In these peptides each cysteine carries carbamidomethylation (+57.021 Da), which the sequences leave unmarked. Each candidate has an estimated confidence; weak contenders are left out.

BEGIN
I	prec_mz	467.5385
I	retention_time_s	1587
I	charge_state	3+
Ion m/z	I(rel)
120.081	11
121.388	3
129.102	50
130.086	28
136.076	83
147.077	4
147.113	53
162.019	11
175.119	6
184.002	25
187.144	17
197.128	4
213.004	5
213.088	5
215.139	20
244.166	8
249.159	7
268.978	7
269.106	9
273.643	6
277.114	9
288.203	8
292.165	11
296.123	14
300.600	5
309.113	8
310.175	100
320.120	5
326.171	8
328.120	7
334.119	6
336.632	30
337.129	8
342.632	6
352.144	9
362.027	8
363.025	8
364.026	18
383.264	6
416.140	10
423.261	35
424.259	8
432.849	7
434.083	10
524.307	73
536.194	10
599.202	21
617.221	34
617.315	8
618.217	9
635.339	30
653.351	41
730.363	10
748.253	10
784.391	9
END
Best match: M[Oxidation]MHSNMETLYK
Conf.: medium
Other possibilities: MM[Oxidation]HSNMETLYK [very low]
These differ only in where the modification sits.
From protein: Protein diaphanous homolog 1 (DIAPH1, O60610)
Residues: 1106-1116
Protein's organism: Homo sapiens
Observed mass: 1399.594 Da
Fragment assignments (best match): y(1)-H2O at 129.102, y(1)-NH3 at 130.086, immonium Y at 136.076, y(2)-NH3^2 at 147.077, y(1) at 147.113, internal-TL-CO at 187.144, internal-TL-H2O at 197.128, internal-TL at 215.139, internal-MH at 269.106, y(2)-H2O at 292.165, b(5)-NH3^2 at 300.600, b(5)^2 at 309.113, y(2) at 310.175, b(3)-CH4SO at 352.144, b(3) at 416.140, y(3) at 423.261, y(4) at 524.307, b(5)-H2O at 599.202, b(5) at 617.221, y(5)-H2O at 635.339, y(5) at 653.351, b(6) at 748.253, y(6) at 784.391

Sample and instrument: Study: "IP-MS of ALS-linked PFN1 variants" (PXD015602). Sample source (organism): Homo sapiens. Proteins were digested with trypsin. Instrument: Q Exactive (fragmentation by HCD).